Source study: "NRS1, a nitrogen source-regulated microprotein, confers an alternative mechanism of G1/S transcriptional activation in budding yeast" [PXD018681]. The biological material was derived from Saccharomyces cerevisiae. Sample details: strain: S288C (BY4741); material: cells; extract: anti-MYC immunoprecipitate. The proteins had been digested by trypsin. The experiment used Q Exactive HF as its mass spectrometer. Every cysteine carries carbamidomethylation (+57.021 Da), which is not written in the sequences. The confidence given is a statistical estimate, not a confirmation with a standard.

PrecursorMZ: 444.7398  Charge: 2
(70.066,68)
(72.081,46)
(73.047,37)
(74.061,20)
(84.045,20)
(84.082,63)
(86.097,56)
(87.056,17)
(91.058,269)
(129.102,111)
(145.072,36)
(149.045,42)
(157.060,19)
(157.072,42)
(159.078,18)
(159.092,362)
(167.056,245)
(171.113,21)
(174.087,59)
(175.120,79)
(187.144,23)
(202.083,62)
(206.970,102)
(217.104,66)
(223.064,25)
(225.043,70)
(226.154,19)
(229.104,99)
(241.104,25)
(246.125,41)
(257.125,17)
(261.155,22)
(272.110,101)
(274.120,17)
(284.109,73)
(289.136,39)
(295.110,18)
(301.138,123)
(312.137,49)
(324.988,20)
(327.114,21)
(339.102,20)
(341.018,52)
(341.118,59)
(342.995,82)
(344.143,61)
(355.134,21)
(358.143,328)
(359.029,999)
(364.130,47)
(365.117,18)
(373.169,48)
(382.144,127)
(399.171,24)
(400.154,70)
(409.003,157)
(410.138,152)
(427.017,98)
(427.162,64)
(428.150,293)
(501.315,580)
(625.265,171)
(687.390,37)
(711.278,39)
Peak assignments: 175.12 y1 +R; 501.32 y4 +PKT; 687.39 y5 +W; 202.08 b2 +NS; 87.06 a1; 174.09 a2; 70.07 Imm-P; 74.06 Imm-T; 84.08 Imm-K-NH3; 159.09 Imm-W
Matches: {"NSWPKTR": "80%"}
Neutral mass: 887.465 Da